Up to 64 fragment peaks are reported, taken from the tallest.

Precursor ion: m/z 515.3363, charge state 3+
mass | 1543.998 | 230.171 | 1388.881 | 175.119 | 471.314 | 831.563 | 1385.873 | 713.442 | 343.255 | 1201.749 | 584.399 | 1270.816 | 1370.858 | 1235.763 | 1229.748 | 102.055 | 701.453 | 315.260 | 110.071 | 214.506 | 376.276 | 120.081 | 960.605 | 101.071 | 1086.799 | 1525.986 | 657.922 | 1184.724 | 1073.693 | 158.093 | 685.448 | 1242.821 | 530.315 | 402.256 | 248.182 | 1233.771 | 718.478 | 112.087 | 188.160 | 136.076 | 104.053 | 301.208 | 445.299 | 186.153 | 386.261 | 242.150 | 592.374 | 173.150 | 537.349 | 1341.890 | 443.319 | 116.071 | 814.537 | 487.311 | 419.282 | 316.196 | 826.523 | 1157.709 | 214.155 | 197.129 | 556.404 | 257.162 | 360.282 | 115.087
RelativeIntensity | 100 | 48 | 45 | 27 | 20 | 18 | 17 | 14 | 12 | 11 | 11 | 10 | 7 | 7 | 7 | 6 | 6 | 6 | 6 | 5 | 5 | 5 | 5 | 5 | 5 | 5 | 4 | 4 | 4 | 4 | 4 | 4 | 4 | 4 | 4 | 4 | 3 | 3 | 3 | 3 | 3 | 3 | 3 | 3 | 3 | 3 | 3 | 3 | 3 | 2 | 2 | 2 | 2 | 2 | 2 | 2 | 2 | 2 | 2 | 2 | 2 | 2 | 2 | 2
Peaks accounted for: 175.119 is y1 | 718.478 is y4 | 831.563 is y5 | 960.605 is y6 | 1073.693 is y7 | 537.349 is y7^2+ | 1201.749 is y8 | 343.255 is b1 | 471.314 is b2 | 584.399 is b3 | 713.442 is b4 | 826.523 is b5 | 1270.816 is b7 | 685.448 is b8^2+ | 158.093 is y1-17 | 257.162 is y2-17 | 701.453 is y4-17 | 814.537 is y5-17 | 1184.724 is y8-17 | 592.374 is y8-18^2+ | 315.260 is a1 | 443.319 is a2 | 556.404 is a3 | 1242.821 is a7 | 1543.998 is prec | 101.071 is immonium Q | 102.055 is immonium E | 112.087 is immonium R-17 | 230.171 is cleaved tag
Ranked matches:
  (tmt)-LQLELSK(tmt)VR: almost certain
Chemical formula: C64[13C]8H128N16[15N]2O18
Monoisotopic mass: 1542.9863 Da
Precursor mass error: +0.5 ppm
Matched intensity: 65%
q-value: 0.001
Protein: Prelamin-A/C (LMNA, P02545)
Protein positions: 102-110
Species: Homo sapiens

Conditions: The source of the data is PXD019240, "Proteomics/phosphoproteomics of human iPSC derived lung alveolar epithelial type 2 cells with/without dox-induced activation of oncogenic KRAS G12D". The biological source of the sample is Homo sapiens. Conditions of this sample: strain: iPSC line with NKX2-1 GFP and SFTPC tdTomato reporters; material: iPSC-derived alveolar epithelial type 2 cells; genotype: doxycycline-inducible KRAS G12D in AAVS1; extract: whole proteome; tmt mix: doxycycline vs vehicle. The enzyme used for digestion was trypsin. Which instrument? Q Exactive HF-X. Multiply charged fragments may be listed at their singly charged m/z, since the data were charge-deconvoluted.